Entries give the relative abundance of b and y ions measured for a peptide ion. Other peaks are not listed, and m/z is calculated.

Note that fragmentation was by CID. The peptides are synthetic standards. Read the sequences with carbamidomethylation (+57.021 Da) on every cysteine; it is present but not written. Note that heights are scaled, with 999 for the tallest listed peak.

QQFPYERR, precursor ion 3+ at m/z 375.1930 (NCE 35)
166.114	90	y2^2
175.119	24	y1
230.635	6	y3^2
257.124	14	b2
312.167	57	y4^2
331.220	13	y2
360.693	999	y5^2
404.193	3	b3
434.227	444	y6^2
460.263	5	y3
475.230	18	b7^2
498.257	17	y7^2
501.246	1	b4
623.326	1	y4
664.309	1	b5
720.379	1	y5
793.352	2	b6

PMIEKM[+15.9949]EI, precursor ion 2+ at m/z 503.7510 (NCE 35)
229.101	461	b2
261.145	162	y2
300.165	63	b5^2
333.162	48	y5^2
342.185	105	b3
408.180	760	y3
438.204	999	b7^2
455.225	96	y7^2
471.227	116	b4
536.275	23	y4
599.322	48	b5
665.317	41	y5
746.358	219	b6
778.401	529	y6
875.400	262	b7
909.442	122	y7

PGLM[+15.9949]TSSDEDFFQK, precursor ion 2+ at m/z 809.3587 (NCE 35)
268.166	112	b3
275.171	102	y2
415.201	285	b4
422.240	280	y3
508.222	28	y8^2
516.249	98	b5
569.308	999	y4
602.262	8	y10^2
603.281	60	b6
675.780	22	y11^2
684.335	316	y5
690.313	49	b7
732.322	98	y12^2
813.378	150	y6
928.405	291	y7
934.382	134	b9
1015.437	551	y8
1049.409	968	b10
1102.469	763	y9
1196.478	303	b11
1203.516	881	y10
1343.546	163	b12
1350.552	287	y11
1463.636	32	y12
1471.605	162	b13
1520.657	67	y13

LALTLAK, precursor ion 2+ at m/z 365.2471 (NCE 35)
147.113	20	y1
185.128	550	b2
216.644	1	y4^2
218.150	26	y2
273.186	34	y5^2
298.213	64	b3
308.705	2	y6^2
331.234	44	y3
399.260	25	b4
432.282	250	y4
512.344	11	b5
545.366	999	y5
583.381	14	b6
616.403	373	y6

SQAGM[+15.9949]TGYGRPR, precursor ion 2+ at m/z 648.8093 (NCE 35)
216.098	385	b2
272.172	999	y2
287.135	274	b3
344.156	66	b4
353.193	162	y6^2
403.717	55	y7^2
428.273	79	y3
477.235	9	y8^2
485.294	256	y4
491.192	88	b5
505.745	167	y9^2
513.227	29	b10^2
541.264	406	y10^2
561.753	9	b11^2
605.293	110	y11^2
705.379	287	y6
806.427	164	y7
812.324	17	b8
869.346	25	b9
953.462	5	y8
1010.484	58	y9
1025.447	644	b10
1081.521	67	y10
1122.500	63	b11
1209.579	13	y11

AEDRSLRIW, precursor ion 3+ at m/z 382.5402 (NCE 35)
201.087	89	b2
205.097	18	y1
236.611	7	b4^2
280.127	4	b5^2
294.187	1	y4^2
316.114	4	b3
318.181	5	y2
336.669	10	b6^2
337.703	6	y5^2
414.720	22	b7^2
415.753	32	y6^2
471.262	60	b8^2
472.215	30	b4
473.267	999	y7^2
537.788	366	y8^2
559.247	3	b5
587.366	6	y4
672.331	1	b6
674.398	3	y5

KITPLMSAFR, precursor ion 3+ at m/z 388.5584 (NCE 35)
172.121	6	b3^2
175.119	86	y1
197.116	63	y3^2
220.647	14	b4^2
240.632	428	y4^2
242.186	166	b2
277.189	244	b5^2
306.152	483	y5^2
322.187	357	y2
342.709	526	b6^2
343.234	189	b3
393.224	87	y3
411.221	51	y7^2
421.744	241	b8^2
440.287	275	b4
480.257	999	y4
495.278	19	b9^2
518.286	24	y9^2
553.371	937	b5
611.297	229	y5
684.411	231	b6
771.443	14	b7
821.434	2	y7
842.480	1	b8

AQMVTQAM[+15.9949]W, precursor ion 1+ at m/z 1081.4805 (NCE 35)
331.143	22	b3
352.133	44	y2
423.170	69	y3
430.212	41	b4
531.260	101	b5
551.228	121	y4
652.276	404	y5
659.318	242	b6
730.355	392	b7
751.344	133	y6
877.391	999	b8
882.385	222	y7
1010.443	19	y8